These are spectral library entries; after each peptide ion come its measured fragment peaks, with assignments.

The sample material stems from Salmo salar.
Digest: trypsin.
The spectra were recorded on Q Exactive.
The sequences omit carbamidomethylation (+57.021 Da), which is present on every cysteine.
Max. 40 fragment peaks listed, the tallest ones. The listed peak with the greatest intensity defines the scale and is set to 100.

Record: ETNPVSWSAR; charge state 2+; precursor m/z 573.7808
155.08 48
169.13 33
173.09 66
201.09 78
210.02 70
235.09 42
258.11 75
275.21 6
293.11 43
327.13 20 b3-H2O
333.19 22 y3
343.20 10
363.05 4
383.19 8
490.28 7
497.32 22
519.27 28 y4
606.30 96 y5
609.76 23
625.28 58
673.31 25
673.81 95
705.36 27 y6
732.37 6
734.41 17
743.45 7
799.43 10
802.42 100 y7
832.41 9
866.37 28
867.37 31
899.45 7
916.45 19 y8
930.46 7
937.42 6
995.41 27
996.41 34
Confidence: 99%

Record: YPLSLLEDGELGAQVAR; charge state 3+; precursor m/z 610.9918
159.09 25
175.12 32 y1
184.07 14
195.09 8
201.12 18 internal LS
210.03 26
226.12 13
229.12 20
257.12 7 internal GAQ
285.01 6
299.06 9
302.10 4 internal EDG
327.17 4
345.22 12 y3
355.07 38
401.29 7
445.28 6
456.26 4 y4-NH3
457.23 7
464.26 6
473.28 15 y4
544.32 19 y5
556.31 9
574.32 7 b5
584.31 7 y6-NH3
601.34 100 y6
628.79 7
635.39 13
648.31 10
659.41 4 a6
687.41 4 b6
714.43 24 y7
734.35 4
761.40 9
762.40 10
872.43 9
947.43 11
966.50 4
1048.46 15
1117.55 10 b10
Confidence: 99%